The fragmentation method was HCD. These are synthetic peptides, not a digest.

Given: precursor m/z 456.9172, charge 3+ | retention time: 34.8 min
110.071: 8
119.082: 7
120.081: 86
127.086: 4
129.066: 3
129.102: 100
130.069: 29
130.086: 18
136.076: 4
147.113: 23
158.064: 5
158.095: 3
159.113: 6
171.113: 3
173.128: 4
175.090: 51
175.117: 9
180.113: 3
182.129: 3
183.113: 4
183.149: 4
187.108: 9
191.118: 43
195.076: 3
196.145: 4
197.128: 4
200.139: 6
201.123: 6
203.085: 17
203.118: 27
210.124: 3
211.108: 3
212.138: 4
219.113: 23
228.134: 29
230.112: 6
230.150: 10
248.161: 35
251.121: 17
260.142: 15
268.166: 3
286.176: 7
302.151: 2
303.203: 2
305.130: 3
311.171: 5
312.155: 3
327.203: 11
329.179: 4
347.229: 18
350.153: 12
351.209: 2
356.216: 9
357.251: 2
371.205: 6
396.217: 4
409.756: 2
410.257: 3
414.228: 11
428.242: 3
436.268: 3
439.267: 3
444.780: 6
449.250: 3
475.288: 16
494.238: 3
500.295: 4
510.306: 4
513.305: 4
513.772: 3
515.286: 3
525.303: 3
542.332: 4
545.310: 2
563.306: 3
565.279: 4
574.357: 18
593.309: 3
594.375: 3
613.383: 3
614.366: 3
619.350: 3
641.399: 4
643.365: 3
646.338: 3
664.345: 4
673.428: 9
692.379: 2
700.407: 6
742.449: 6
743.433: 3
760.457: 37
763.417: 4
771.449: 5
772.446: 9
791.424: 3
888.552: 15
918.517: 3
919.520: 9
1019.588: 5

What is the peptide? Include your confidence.
MAFMKSVVQVTK
Probability correct: 99%
Competing matches: nothing close

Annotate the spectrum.
immonium F at 120.081, y1-H2O at 129.102, y1-NH3 at 130.086, y1 at 147.113, int SV-CO at 159.113, int VT-CO at 173.128, a2 at 175.090, int VT-H2O at 183.113, int SV at 187.108, int AF-CO at 191.118, int VQ-CO at 200.139, int VT at 201.123, b2 at 203.085, int AF at 219.113, int VQ at 228.134, y2-H2O at 230.150, y2 at 248.161, int MK at 260.142, int SVV-H2O at 268.166, int SVV at 286.176, int VVQ at 327.203, y3 at 347.229, b3 at 350.153, y8-NH3++ at 436.268, y8++ at 444.780, y4 at 475.288, y5 at 574.357, y11++ at 619.350, y6 at 673.428, y7-H2O at 742.449, y7-NH3 at 743.433, y7 at 760.457, y8 at 888.552, y9 at 1019.588